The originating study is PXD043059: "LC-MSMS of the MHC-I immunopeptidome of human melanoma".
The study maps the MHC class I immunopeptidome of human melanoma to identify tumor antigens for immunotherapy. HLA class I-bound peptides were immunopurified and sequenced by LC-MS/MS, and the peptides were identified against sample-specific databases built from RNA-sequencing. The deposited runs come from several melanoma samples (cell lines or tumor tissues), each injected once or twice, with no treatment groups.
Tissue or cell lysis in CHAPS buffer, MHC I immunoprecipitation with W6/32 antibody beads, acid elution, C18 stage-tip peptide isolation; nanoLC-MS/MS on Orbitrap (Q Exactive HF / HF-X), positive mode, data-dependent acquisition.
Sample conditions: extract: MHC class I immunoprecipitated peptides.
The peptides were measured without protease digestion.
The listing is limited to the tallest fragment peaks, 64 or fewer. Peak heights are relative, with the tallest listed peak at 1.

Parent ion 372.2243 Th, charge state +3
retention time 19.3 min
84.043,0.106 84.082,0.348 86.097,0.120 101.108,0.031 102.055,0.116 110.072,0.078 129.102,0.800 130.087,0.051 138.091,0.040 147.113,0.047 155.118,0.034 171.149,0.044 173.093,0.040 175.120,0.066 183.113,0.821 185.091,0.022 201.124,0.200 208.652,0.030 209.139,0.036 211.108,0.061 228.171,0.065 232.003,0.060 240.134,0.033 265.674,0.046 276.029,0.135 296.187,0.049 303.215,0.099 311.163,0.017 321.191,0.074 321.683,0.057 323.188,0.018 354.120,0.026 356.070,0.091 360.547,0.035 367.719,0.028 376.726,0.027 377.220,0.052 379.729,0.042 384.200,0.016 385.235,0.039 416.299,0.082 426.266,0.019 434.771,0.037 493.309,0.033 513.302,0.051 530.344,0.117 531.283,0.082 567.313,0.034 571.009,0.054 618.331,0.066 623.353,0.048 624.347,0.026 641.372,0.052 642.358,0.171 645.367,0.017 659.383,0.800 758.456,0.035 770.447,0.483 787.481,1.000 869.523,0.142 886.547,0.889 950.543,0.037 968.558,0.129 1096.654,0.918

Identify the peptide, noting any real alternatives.
EVVKENIRK (confidence 99%)

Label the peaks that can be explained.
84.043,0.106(?) 84.082,0.348(immonium K-NH3) 86.097,0.120(immonium L/I) 101.108,0.031(immonium K) 102.055,0.116(a1) 110.072,0.078(?) 129.102,0.800(y1-H2O) 130.087,0.051(y1-NH3) 138.091,0.040(?) 147.113,0.047(y1) 155.118,0.034(?) 171.149,0.044(?) 173.093,0.040(?) 175.120,0.066(?) 183.113,0.821(?) 185.091,0.022(?) 201.124,0.200(a2) 208.652,0.030(y3^2) 209.139,0.036(?) 211.108,0.061(b2-H2O) 228.171,0.065(VK internal) 232.003,0.060(?) 240.134,0.033(?) 265.674,0.046(y4^2) 276.029,0.135(?) 296.187,0.049(y7^3) 303.215,0.099(y2) 311.163,0.017(?) 321.191,0.074(y5-H2O^2) 321.683,0.057(y5-NH3^2) 323.188,0.018(?) 354.120,0.026(?) 356.070,0.091(?) 360.547,0.035(?) 367.719,0.028(?) 376.726,0.027(?) 377.220,0.052(?) 379.729,0.042(?) 384.200,0.016(?) 385.235,0.039(y6-H2O^2) 416.299,0.082(y3) 426.266,0.019(?) 434.771,0.037(y7-H2O^2) 493.309,0.033(y8^2) 513.302,0.051(?) 530.344,0.117(y4) 531.283,0.082(?) 567.313,0.034(b5-H2O) 571.009,0.054(?) 618.331,0.066(?) 623.353,0.048(?) 624.347,0.026(?) 641.372,0.052(y5-H2O) 642.358,0.171(y5-NH3) 645.367,0.017(?) 659.383,0.800(y5) 758.456,0.035(?) 770.447,0.483(y6-NH3) 787.481,1.000(y6) 869.523,0.142(y7-NH3) 886.547,0.889(y7) 950.543,0.037(b8-H2O) 968.558,0.129(b8) 1096.654,0.918(?)